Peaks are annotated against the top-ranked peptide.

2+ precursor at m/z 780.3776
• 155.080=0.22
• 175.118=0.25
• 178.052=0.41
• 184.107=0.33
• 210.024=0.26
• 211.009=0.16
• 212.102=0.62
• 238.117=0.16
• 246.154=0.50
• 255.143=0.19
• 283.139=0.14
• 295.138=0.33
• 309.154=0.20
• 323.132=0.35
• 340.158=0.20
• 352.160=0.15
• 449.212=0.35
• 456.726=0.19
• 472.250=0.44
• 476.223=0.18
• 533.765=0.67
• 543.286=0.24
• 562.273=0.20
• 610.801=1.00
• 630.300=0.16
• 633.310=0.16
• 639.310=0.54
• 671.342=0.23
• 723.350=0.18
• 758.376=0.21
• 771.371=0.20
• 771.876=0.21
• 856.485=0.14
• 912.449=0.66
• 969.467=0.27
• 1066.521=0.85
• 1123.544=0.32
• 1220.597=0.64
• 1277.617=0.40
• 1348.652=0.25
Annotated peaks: [(175.118, "y1 +R"), (246.154, "y2 +A"), (472.250, "y4 +PE"), (543.286, "y5 +A"), (671.342, "y7 +GA"), (758.376, "y8 +S"), (912.449, "y10 +PG"), (456.726, "y10 2+"), (969.467, "y11 +G"), (1066.521, "y12 +P"), (533.765, "y12 2+"), (1123.544, "y13 +G"), (562.273, "y13 2+"), (1220.597, "y14 +P"), (610.801, "y14 2+"), (1277.617, "y15 +G"), (639.310, "y15 2+"), (1348.652, "y16 +A"), (723.350, "y17 2+ +P"), (212.102, "b2 +(cam)-GP"), (283.139, "b3 +A"), (340.158, "b4 +G"), (476.223, "b6-H2O"), (630.300, "b8-H2O"), (184.107, "a2"), (255.143, "a3"), (771.371, "parent-H2O 2+"), (155.080, "int GP"), (309.154, "int GPGP"), (771.876, "parent-H2O 2+ 13C")]
Plausible peptides:
  (cam)-GPAGPGPGPGSGAAPEAR (65%)
Measured neutral mass: 1558.741 Da

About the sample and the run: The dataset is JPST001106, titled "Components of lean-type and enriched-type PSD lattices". Sample conditions: organism: Rattus norvegicus. enzyme=trypsin. The fragmentation method was HCD, and the measurements were made on Q Exactive.